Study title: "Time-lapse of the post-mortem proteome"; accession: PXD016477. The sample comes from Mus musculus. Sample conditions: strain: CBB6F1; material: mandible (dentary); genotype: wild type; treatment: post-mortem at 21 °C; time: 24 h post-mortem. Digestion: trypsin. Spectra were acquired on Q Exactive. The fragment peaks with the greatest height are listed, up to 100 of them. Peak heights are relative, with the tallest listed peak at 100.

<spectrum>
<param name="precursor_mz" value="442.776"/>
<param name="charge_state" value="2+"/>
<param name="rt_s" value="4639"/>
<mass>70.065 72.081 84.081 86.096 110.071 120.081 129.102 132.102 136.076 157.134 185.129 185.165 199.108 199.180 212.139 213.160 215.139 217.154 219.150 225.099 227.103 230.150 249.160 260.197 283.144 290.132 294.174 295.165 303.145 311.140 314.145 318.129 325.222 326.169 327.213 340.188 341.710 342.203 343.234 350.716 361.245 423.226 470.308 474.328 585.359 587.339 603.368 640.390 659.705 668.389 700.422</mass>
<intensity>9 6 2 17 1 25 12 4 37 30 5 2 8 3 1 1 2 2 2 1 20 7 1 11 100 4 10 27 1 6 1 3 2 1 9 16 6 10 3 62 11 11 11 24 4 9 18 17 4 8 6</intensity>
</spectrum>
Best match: AIPELTKL
Conf.: 0.50
Next best: ALPELTKL (0.50)
Peak annotations (best match): 350.716 = y6++ | 157.134 = a2 | 474.328 = y4 | 603.368 = y5 | 86.096 = L/I immonium | 340.188 = int(IPE) | 361.245 = y3 | 260.197 = y2 | 342.203 = y6-NH3++ | 70.065 = P immonium | 341.710 = y6-H2O++ | 700.422 = y6 | 185.129 = b2 | 585.359 = y5-H2O | 132.102 = y1 | 343.234 = y3-H2O | 84.081 = K-NH3 immonium